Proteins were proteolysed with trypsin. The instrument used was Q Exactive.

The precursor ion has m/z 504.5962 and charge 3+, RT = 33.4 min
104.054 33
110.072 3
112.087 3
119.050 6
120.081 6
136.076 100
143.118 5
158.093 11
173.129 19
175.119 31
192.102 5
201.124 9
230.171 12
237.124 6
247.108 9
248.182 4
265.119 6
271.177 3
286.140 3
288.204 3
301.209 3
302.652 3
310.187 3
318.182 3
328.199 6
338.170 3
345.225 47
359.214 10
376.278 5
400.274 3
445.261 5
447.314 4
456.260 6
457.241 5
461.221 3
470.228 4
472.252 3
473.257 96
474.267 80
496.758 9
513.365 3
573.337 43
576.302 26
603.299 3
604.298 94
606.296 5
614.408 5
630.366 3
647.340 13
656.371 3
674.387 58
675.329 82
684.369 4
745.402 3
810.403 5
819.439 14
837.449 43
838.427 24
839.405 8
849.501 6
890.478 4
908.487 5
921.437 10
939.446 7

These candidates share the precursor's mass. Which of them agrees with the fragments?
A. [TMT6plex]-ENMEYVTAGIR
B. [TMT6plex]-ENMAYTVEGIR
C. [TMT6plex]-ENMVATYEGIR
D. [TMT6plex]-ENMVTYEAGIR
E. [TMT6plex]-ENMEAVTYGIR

B, [TMT6plex]-ENMAYTVEGIR. Totals of matched b and y ions: 7 for A, 13 for B, 8 for C, 7 for D and 7 for E.

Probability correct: 0.99
Fragment assignments:
mz,ion
175.119,y1
288.204,y2
345.225,y3
474.267,y4
573.337,y5
674.387,y6
837.449,y7
908.487,y8
359.214,b1
473.257,b2
604.298,b3
675.329,b4
939.446,b6
158.093,y1-NH3
271.177,y2-NH3
328.199,y3-NH3
456.260,y4-H2O
457.241,y4-NH3
656.371,y6-H2O
819.439,y7-H2O
890.478,y8-H2O
921.437,b6-H2O
445.261,a2
576.302,a3
647.340,a4
173.129,int. TV-CO
201.124,int. TV
237.124,int. YT-CO
247.108,int. YT-H2O
265.119,int. YT
286.140,int. VEG
104.054,immonium M
112.087,immonium R-NH3
136.076,immonium Y
230.171,whole tag